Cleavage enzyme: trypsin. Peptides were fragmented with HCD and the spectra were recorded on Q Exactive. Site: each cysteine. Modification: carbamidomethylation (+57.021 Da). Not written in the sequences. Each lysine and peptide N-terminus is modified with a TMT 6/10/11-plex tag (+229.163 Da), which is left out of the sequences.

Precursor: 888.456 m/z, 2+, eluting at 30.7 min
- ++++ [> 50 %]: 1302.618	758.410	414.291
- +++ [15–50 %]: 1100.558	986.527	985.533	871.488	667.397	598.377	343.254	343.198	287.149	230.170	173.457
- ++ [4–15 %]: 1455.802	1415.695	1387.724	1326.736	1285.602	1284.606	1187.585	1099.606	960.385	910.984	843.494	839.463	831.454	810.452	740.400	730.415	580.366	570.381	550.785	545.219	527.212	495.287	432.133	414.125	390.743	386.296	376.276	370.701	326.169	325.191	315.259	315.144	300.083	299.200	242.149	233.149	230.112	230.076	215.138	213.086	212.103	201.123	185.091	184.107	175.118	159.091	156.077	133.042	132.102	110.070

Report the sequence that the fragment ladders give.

Precursor m/z 888.456 at 2+ works out to 1774.897 Da neutral mass.

Starting from a proton (1.007), the b series reads from the N-terminus:
b1 343.254: +342.247 = L/I with the terminal +229.16
b2 414.291: +71.037 = A
b4 598.377: +184.086 = a gap (could be P + S, in either order)
b5 758.410: +160.033 = C(+57.02)
b6 871.488: +113.078 = L/I
b7 985.533: +114.045 = N
b8 1100.558: +115.025 = D
b9 1187.585: +87.027 = S
b10 1302.618: +115.033 = D
b11 1415.695: +113.077 = L/I
Delta mass, final b ion to full peptide (MH+ minus water): 342.20 = a gap (could be R + W, in either order)

That gives LA<gap 184.086>CLNDSDL<gap 342.20>; these steps do not settle the rest. Any L could be I.

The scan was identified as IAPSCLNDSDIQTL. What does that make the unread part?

PS accounts for the 184.086 gap (calc. 184.085).
QTL accounts for the 342.20 gap (calc. 342.190).
The peptide's calculated mass is 1774.897 Da.

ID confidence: 0.99
Peak identities:
- 132.102: y1
- 233.149: y2
- 343.254: b1
- 414.291: b2
- 598.377: b4
- 758.410: b5
- 871.488: b6
- 985.533: b7
- 1100.558: b8
- 1187.585: b9
- 1302.618: b10
- 1415.695: b11
- 215.138: y2-H2O
- 343.198: y3-H2O
- 580.366: b4-H2O
- 740.400: b5-H2O
- 1284.606: b10-H2O
- 1285.602: b10-NH3
- 315.259: a1
- 386.296: a2
- 570.381: a4
- 730.415: a5
- 843.494: a6
- 185.091: internal PS
- 212.103: internal QT-H2O
- 230.076: internal ND
- 230.112: internal QT
- 242.149: internal IQ
- 432.133: internal NDSD
- 133.042: imm. C(cam)
- 230.170: tag ion